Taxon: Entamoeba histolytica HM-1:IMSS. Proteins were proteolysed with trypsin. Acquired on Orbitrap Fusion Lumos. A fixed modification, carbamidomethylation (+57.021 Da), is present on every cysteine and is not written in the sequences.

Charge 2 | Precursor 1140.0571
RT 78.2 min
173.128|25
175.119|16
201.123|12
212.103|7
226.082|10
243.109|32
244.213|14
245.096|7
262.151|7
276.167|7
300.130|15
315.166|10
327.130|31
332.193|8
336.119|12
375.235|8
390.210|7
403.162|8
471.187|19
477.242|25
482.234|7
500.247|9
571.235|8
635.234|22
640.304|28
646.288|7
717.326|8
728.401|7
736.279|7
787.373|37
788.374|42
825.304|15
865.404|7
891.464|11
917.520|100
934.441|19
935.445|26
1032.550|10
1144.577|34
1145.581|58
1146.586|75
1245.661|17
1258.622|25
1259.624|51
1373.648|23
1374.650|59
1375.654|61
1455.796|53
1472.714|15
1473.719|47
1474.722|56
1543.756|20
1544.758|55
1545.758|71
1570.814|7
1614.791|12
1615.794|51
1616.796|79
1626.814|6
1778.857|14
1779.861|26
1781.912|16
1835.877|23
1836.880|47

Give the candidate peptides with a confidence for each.
- YNGYPNDPLVNDPGQFILSR, secure

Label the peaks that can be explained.
175.12  y1
262.15  y2
375.24  y3
728.40  y13 2+
891.46  y16 2+
917.52  y8
1032.55  y9
1146.59  y10
1245.66  y11
1455.80  y13
1570.81  y14
1781.91  y16
Likely co-fragmented peptide: SLNQGYAAVDNPLFFYSNTR [z=2] - b2 201.12, y2 276.17, b3 315.17, y3 390.21, y4 477.24, b5 500.25, y5 640.30, y6 787.37, y7 934.44, y9 1144.58, y10 1258.62, y11 1373.65, y12 1472.71, y13 1543.76, y14 1614.79